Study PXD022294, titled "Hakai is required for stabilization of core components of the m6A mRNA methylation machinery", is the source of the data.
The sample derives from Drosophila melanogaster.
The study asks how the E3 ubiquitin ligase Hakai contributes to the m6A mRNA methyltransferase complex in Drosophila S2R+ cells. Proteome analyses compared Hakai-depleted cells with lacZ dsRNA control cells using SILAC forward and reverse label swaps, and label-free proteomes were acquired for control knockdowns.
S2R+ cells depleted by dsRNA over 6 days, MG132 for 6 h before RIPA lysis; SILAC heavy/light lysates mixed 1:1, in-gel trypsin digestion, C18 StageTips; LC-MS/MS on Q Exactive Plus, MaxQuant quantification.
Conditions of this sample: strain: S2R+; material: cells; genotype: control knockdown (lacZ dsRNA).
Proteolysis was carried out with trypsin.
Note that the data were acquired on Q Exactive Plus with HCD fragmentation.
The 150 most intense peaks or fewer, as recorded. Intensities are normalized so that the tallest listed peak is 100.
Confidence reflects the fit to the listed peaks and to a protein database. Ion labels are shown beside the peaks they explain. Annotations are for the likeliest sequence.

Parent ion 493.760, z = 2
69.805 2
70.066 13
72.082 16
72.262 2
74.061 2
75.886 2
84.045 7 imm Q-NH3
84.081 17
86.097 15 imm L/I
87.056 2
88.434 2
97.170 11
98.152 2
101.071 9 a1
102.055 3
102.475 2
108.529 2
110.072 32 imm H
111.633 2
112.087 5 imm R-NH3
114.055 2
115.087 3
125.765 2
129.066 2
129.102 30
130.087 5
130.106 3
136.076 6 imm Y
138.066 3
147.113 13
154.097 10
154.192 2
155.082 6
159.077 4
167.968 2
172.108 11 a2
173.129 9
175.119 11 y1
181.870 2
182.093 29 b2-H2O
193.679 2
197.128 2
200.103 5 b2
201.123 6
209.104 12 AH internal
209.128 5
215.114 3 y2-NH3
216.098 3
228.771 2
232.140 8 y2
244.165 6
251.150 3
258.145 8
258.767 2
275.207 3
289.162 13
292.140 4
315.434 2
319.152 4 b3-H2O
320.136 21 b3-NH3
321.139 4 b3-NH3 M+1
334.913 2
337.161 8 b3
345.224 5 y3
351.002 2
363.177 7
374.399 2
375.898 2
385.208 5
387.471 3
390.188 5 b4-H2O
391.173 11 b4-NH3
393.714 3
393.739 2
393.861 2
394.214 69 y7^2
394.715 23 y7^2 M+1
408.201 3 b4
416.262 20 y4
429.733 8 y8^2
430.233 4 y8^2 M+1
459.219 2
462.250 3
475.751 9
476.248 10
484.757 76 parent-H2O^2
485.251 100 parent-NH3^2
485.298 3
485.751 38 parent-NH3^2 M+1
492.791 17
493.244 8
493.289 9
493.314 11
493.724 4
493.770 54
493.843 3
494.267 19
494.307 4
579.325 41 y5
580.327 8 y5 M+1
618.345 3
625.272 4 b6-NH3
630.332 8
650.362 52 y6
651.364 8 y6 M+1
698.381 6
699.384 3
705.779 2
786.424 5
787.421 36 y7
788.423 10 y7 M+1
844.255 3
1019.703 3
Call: QAHAYAIGR
How sure: 0.99
Mods: none | Elemental formula: C43H67N15O12 | Bonds covered: 8 of 8 | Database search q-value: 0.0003 | Protein: C11.1, isoform A (c11.1, Q9W350) | Protein positions: 231-239 | Organism: Drosophila melanogaster | Measured neutral mass: 985.505 Da